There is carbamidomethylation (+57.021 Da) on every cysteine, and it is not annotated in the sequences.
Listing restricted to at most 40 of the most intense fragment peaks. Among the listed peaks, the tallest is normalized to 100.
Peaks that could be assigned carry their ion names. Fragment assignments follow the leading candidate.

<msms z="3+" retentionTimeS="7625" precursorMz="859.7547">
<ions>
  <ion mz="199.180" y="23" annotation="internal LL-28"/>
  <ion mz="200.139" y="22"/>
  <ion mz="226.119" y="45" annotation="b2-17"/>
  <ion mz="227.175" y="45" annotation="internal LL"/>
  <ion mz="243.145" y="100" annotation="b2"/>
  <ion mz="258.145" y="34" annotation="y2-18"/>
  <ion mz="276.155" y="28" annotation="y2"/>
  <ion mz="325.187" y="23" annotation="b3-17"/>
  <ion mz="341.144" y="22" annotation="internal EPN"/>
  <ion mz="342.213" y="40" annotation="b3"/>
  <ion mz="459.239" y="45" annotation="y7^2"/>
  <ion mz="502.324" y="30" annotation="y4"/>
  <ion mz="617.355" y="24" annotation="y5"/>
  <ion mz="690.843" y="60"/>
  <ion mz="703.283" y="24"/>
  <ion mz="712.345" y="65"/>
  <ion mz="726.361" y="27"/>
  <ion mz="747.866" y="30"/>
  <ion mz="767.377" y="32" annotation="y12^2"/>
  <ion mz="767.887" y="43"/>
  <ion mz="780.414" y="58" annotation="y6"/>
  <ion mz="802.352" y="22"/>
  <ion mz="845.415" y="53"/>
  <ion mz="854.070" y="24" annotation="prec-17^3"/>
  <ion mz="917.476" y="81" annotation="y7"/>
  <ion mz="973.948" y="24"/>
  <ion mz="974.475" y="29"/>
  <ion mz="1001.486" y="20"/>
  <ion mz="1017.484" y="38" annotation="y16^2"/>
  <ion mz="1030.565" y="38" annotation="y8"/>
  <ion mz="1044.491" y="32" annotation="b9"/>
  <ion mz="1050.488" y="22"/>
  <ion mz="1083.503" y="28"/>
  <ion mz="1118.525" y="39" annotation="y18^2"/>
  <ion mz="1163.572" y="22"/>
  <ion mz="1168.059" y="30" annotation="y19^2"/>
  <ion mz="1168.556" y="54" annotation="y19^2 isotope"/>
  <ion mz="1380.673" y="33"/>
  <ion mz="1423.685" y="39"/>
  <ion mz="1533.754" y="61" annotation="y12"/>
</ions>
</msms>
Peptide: (+43.01)-AKVAMSHFEPNEYIHYDLLEK 99%
Modifications: carbamylation on the N-terminus
Elemental formula: C117H173N29O35S
Theoretical neutral mass: 2576.2370 Da
Precursor neutral mass: 2576.242 Da
Stretches of unproven order: A1-K2, A4-M5, S6-E9, P10-Y13, E20-K21

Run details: Sample origin: Homo sapiens. Digested with trypsin. Ions fragmented via HCD.